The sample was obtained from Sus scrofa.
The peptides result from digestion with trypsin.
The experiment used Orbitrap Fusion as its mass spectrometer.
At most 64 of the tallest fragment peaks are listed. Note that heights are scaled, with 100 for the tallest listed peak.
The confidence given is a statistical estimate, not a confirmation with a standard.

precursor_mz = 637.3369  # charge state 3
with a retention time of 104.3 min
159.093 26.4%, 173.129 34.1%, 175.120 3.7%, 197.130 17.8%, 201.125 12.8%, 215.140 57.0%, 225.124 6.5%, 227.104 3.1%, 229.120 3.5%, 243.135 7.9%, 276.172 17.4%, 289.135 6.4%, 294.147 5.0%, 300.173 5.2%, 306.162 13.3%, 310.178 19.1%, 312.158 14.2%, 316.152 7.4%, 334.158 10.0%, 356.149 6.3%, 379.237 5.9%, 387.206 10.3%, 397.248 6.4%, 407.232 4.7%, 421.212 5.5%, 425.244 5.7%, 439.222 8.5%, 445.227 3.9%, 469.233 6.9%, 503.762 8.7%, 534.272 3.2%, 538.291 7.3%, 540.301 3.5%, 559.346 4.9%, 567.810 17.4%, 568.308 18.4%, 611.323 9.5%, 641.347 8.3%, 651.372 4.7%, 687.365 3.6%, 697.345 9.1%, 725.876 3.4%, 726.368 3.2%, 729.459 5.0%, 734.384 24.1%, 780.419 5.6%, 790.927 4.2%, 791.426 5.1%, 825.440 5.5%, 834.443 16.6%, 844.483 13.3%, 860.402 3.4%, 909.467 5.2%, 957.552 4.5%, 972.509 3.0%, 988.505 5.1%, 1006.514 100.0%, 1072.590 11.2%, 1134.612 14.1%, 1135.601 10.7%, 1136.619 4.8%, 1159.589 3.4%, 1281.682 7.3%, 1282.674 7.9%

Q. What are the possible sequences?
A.
1. EISLWFKPEELVEYK	0.99

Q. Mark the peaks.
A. y2 (310.18), y3 (439.22), y4 (538.29), y5 (651.37), y6 (780.42), y7 (909.47), y8 (1006.51), y8++ (503.76), y9 (1134.61), y9++ (567.81), y10 (1281.68), y10++ (641.35), y11++ (734.38), y12++ (790.93), y13++ (834.44), b2 (243.14), y3-H2O (421.21), y8-H2O (988.51), y11-NH3++ (725.88), y13-H2O++ (825.44), b2-H2O (225.12), b3-H2O (312.16), b4-H2O (425.24), b5-H2O (611.32), a2 (215.14), internal PE (227.10), internal VE (229.12), internal FK (276.17), internal LW (300.17), internal WF-CO (306.16), internal WF (334.16), internal PEE (356.15), internal SLW (387.21), internal PEEL (469.23), internal SLWF (534.27), internal PEELVE (697.35), W immonium (159.09), y9++ isotope (568.31), y12++ isotope (791.43), y10 isotope (1282.67)
Likely interfering peptide: SLDLDGIIAEVK/2 at m/z 636.86, with b2 (201.13), b3 (316.15), y5 (559.35), y7 (729.46), y8 (844.48), y10 (1072.59)